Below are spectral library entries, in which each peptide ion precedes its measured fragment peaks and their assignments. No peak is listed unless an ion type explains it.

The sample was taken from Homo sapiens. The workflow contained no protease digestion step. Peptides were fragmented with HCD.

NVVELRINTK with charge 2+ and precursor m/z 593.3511
129.102	106	y1-H2O
147.113	53	y1
186.124	919	a2
214.119	408	b2
248.160	68	y2
313.187	112	b3
362.203	52	y3
486.795	279	y8++
536.332	96	y9++
584.836	180	prec-NH3++
631.391	60	y5
727.448	45	y6-NH3
744.473	184	y6
855.505	42	y7-H2O
856.496	61	y7-NH3
873.515	488	y7
938.534	93	b8
954.576	49	y8-H2O
955.559	109	y8-NH3
972.583	999	y8
Conf.: 0.99

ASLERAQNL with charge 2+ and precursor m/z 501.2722
131.082	463	a2
132.103	299	y1
159.077	407	b2
229.121	206	y2-NH3
246.147	240	y2
254.153	200	b3-H2O
356.192	111	y3-H2O
357.184	124	y3-NH3
427.219	190	b8-NH3++
435.728	114	b8++
557.307	192	b5
584.318	120	y5-NH3
601.345	263	y5
628.345	137	b6
712.378	192	y6-H2O
713.364	609	y6-NH3
728.412	305	a7
730.385	999	y6
756.400	877	b7
843.467	785	y7
853.426	114	b8-NH3
870.448	365	b8
930.503	369	y8
Conf.: 0.99

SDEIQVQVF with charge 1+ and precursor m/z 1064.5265
166.086	97	y1
203.067	268	b2
332.109	999	b3
417.197	153	a4
445.194	284	b4
573.252	276	b5
672.321	200	b6
Conf.: 0.99

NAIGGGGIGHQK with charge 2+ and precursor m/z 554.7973
110.072	10	imm H
147.113	15	y1
158.093	286	a2
171.113	13	IG internal
186.087	460	b2
257.162	15	y2-H2O
258.146	20	y2-NH3
266.124	13	HQ internal
271.178	15	a3
275.173	27	y2
281.162	29	b3-H2O
282.144	45	b3-NH3
299.172	257	b3
348.697	11	y7++
356.192	15	b4
377.202	32	y8++
405.714	72	y9++
412.230	35	y3
462.256	132	y10++
469.251	86	y4
497.776	26	y11++
510.227	11	b7-NH3
545.797	26	prec-H2O++
582.336	14	y5
696.380	57	y7
753.400	149	y8
793.403	40	y9-NH3
810.422	999	y9
834.428	11	b10
923.506	262	y10
962.485	12	b11
Conf.: 0.99

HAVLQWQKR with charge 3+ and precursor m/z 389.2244
110.071	999	imm H
143.118	195	AV-CO internal
159.092	800	imm W
171.114	100	AV internal
175.119	500	y1
181.109	223	a2
209.104	729	b2
242.151	60	LQ internal
286.188	68	y2-NH3
290.161	381	b3-H2O
303.214	295	y2
308.172	808	b3
383.552	146	prec-NH3+++
393.265	97	a4
414.248	179	y3-NH3
421.257	500	b4
429.752	63	y6++
431.272	537	y3
549.316	216	b5
600.331	86	y4-NH3
617.353	699	y4
728.388	196	y5-NH3
745.412	244	y5
841.473	61	y6-NH3
858.495	193	y6
Conf.: 0.99